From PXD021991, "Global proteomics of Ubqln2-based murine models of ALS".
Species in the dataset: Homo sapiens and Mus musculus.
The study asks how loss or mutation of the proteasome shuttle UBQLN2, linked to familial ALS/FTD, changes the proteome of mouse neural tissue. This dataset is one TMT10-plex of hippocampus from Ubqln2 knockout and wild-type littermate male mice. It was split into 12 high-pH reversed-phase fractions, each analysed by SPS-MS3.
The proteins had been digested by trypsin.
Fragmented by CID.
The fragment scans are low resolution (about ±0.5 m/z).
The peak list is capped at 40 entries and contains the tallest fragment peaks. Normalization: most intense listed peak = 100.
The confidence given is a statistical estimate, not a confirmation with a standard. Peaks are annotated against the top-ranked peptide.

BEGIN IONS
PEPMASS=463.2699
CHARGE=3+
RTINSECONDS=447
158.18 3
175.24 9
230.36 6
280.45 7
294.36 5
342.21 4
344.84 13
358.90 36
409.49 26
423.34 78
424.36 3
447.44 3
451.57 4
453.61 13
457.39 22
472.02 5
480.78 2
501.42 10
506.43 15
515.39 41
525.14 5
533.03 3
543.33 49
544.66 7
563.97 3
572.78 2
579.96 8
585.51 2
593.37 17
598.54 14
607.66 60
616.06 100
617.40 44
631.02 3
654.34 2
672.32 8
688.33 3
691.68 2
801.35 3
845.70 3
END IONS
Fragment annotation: y1 = 175.24, y5 = 543.33, y6 = 672.32, y7 = 801.35, b1 2+ = 294.36, b2 2+ = 358.90, b3 = 845.70, b3 2+ = 423.34, b4 2+ = 472.02, b5 2+ = 515.39, b6 2+ = 563.97, b7 2+ = 607.66, y1-NH3 = 158.18, y3-NH3 = 342.21, y6-H2O = 654.34, b5-H2O 2+ = 506.43, b7-H2O 2+ = 598.54, parent-H2O 3+ = 457.39
Plausible peptides:
1) [TMT6plex]-K[TMT6plex]EEPSPSR	99%
Calculated monoisotopic mass: 1386.7873 Da | Intensity explained: 56% | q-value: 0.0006 | Protein's organism: Mus musculus | Precursor neutral mass: 1386.788 Da | Residues the ladder does not order: none